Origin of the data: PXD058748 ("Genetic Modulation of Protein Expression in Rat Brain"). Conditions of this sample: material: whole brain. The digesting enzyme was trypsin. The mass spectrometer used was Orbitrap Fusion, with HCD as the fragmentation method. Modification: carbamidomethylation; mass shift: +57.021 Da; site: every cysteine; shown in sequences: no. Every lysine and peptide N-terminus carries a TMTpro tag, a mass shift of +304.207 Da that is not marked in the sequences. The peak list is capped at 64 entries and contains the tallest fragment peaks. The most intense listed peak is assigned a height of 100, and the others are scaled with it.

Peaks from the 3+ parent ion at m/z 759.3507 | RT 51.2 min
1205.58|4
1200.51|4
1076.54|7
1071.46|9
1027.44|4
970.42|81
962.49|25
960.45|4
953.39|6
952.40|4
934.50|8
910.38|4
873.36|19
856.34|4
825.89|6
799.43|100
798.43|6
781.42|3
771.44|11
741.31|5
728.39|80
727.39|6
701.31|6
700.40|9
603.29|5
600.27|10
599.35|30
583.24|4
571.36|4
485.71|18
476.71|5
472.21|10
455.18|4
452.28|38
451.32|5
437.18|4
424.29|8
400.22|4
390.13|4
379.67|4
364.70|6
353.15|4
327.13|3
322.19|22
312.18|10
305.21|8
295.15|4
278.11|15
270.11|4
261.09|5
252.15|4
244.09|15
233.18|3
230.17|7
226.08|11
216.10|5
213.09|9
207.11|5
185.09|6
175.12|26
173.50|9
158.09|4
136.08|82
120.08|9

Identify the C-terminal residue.
Arginine, written R.

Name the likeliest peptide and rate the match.
#1 FFEAYNETPDGTQCHR (almost certain)

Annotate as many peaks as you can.
- y1, 175.12
- y2, 312.18
- y3, 472.21
- y4, 600.27
- y5, 701.31
- y6^2, 379.67
- y7, 873.36
- y7^2, 437.18
- y8, 970.42
- y8^2, 485.71
- y9, 1071.46
- y10, 1200.51
- b1, 452.28
- b2, 599.35
- b3, 728.39
- b4, 799.43
- b5, 962.49
- b6, 1076.54
- b7, 1205.58
- y1-17, 158.09
- y2-17, 295.15
- y3-17, 455.18
- y4-17, 583.24
- y6-17, 741.31
- y7-17, 856.34
- y8-18, 952.40
- y8-17, 953.39
- y8-18^2, 476.71
- b4-18, 781.42
- a1, 424.29
- a2, 571.36
- a3, 700.40
- a4, 771.44
- a5, 934.50
- internal PD-28, 185.09
- internal PD, 213.09
- internal NE-28, 216.10
- internal NE-18, 226.08
- internal NE, 244.09
- internal PDG, 270.11
- internal YN, 278.11
- Imm-F, 120.08
- Imm-Y, 136.08
- whole tag, 305.21

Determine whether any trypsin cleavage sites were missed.
Zero missed sites.

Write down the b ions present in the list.
b1, b2, b3, b4, b5, b6 and b7.